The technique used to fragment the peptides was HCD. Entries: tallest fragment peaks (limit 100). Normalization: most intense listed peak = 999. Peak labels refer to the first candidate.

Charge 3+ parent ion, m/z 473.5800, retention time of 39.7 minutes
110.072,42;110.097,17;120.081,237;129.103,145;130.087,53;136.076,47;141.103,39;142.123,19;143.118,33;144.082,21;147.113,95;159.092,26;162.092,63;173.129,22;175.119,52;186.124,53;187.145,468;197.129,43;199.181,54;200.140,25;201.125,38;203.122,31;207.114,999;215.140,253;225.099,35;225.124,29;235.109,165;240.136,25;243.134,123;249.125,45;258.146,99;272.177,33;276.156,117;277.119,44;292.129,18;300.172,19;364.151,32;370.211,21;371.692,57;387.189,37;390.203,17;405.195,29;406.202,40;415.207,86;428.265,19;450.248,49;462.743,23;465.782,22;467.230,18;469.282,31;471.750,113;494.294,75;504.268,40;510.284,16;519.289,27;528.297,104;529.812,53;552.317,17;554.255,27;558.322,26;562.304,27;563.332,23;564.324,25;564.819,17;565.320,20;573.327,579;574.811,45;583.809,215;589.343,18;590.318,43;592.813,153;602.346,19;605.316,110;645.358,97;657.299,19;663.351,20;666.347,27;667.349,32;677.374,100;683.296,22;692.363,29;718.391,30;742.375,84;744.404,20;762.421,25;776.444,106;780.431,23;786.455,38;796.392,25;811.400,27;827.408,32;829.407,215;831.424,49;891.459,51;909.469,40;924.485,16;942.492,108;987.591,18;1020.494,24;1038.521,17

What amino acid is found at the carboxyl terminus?
Residue: lysine (K).

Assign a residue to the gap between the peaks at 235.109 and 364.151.
With a residue mass of 129.043, glutamate (E) matches the gap of 129.042.

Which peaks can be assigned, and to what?
y1 +K (147.11) | y2 +E (276.16) | y3 +E (405.20) | y4 +V (504.27) | y5 +T (605.32) | y6 +H (742.38) | y6^2+ (371.69) | y7 +S (829.41) | y7^2+ (415.21) | y8 +L (942.49) | y8^2+ (471.75) | y9^2+ +L (528.30) | y10^2+ +E (592.81) | y11^2+ +F (666.35) | b2 +SF (235.11) | b3 +E (364.15) | b5 +LL (590.32) | y1-18 (129.10) | y1-17 (130.09) | y2-18 (258.15) | y3-18 (387.19) | y7-18 (811.40) | y7-18^2+ (406.20) | y8-18 (924.49) | y8-18^2+ (462.74) | y9-18^2+ (519.29) | y10-18^2+ (583.81) | a2 (207.11) | internal-LS-28 (173.13) | internal-LS (201.13) | internal-EL-28 (215.14) | internal-SH (225.10) | internal-EL-18 (225.12) | internal-EL (243.13) | internal-FE-28 (249.13) | internal-FE (277.12) | internal-FEL (390.20) | imm H (110.07) | imm F (120.08)

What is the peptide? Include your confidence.
1. SFELLSHTVEEK (good)

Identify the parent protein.
COP9 signalosome complex subunit 6 (COPS6, Q7L5N1), residues 86 to 97.

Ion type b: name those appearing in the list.
b2, b3 and b5.

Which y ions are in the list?
y1, y2, y3, y4, y5, y6, y7, y8, y9, y10 and y11.